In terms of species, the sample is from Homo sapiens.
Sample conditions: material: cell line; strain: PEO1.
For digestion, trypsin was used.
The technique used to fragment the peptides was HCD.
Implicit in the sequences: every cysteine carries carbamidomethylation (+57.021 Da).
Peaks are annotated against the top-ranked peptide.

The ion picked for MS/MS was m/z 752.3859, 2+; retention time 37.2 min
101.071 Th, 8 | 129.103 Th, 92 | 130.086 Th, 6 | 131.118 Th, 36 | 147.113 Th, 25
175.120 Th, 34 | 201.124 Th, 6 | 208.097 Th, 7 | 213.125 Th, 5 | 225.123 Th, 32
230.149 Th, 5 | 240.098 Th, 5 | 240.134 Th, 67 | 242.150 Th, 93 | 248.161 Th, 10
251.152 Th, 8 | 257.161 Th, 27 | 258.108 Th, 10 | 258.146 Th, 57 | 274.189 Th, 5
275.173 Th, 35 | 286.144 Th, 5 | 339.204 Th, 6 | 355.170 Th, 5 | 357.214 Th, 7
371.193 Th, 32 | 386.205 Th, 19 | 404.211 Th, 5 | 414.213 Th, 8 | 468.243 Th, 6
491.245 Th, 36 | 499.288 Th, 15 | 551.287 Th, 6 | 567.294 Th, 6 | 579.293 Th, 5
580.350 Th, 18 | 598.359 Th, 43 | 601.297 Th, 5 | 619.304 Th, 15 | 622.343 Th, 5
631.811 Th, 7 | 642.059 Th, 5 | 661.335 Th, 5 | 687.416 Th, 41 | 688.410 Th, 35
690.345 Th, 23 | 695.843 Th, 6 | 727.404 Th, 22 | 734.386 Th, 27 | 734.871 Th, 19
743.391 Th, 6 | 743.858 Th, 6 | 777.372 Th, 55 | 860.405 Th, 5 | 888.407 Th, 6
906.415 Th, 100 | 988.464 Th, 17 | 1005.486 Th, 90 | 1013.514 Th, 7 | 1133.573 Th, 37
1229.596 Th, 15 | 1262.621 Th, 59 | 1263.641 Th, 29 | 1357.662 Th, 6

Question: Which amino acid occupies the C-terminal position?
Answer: That is lysine (K).

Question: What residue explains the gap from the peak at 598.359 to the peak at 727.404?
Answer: The separation is 129.045, consistent with glutamate (E) at residue mass 129.043.

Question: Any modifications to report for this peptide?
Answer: No modification to report.

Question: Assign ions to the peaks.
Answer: 147.113 -> y1 +K, 275.173 -> y2 +Q, 404.211 -> y3 +E, 491.245 -> y4 +S, 619.304 -> y5 +Q, 690.345 -> y6 +A, 777.372 -> y7 +S, 906.415 -> y8 +E, 1005.486 -> y9 +V, 1133.573 -> y10 +K, 567.294 -> y10^2, 1262.621 -> y11 +E, 631.811 -> y11^2, 695.843 -> y12^2 +Q, 242.150 -> b2 +LQ, 371.193 -> b3 +E, 499.288 -> b4 +K, 598.359 -> b5 +V, 727.404 -> b6 +E, 1013.514 -> b9 +SAQ, 1229.596 -> b11 +SE, 1357.662 -> b12 +Q, 129.103 -> y1-H2O, 130.086 -> y1-NH3, 257.161 -> y2-H2O, 258.146 -> y2-NH3, 386.205 -> y3-H2O, 601.297 -> y5-H2O, 888.407 -> y8-H2O, 988.464 -> y9-NH3, 225.123 -> b2-NH3, 580.350 -> b5-H2O, 743.391 -> precursor-H2O^2, 240.098 -> internal QE-H2O, 258.108 -> internal QE, 339.204 -> internal EKV-H2O, 357.214 -> internal EKV, 101.071 -> imm. Q

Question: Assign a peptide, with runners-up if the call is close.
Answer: LQEKVESAQSEQK - very strong, 99%

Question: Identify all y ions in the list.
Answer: y1, y2, y3, y4, y5, y6, y7, y8, y9, y10, y11 and y12.